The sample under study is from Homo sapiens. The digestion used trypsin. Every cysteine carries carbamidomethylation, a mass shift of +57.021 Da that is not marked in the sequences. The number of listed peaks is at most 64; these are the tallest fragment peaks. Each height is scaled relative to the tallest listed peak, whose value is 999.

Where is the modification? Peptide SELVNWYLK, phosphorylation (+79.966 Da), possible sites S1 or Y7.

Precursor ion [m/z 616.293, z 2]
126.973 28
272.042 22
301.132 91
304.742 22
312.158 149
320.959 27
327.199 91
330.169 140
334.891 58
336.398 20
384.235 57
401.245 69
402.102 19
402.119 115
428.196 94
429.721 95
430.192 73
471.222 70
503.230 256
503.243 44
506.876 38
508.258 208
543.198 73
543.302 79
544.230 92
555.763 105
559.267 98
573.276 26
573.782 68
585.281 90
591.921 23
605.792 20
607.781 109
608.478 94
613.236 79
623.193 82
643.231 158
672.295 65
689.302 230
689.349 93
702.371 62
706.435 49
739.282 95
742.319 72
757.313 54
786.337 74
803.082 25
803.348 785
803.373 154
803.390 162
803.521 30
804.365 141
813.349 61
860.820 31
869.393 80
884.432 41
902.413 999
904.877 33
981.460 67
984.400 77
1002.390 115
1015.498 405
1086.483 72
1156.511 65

Y7 accounts for y5+ at 803.348, y6+ at 902.413 and y7+ at 1015.498, which S1 cannot do. Y7 carries the modification: SELVNWY(ph)LK.

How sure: confident, 99%
Marked peaks: y6+ (902.41); y5+ (803.35); y7+ (1015.50); y3+ (503.23); y4+ (689.30); y7++ (508.26); internal VNWY(ph) (643.23); b3-H2O+ (312.16); b3+ (330.17); precursor-NH3++ (607.78); internal NW (301.13); internal LVN (327.20); y5-NH3+ (786.34); internal WY(ph)L (543.20)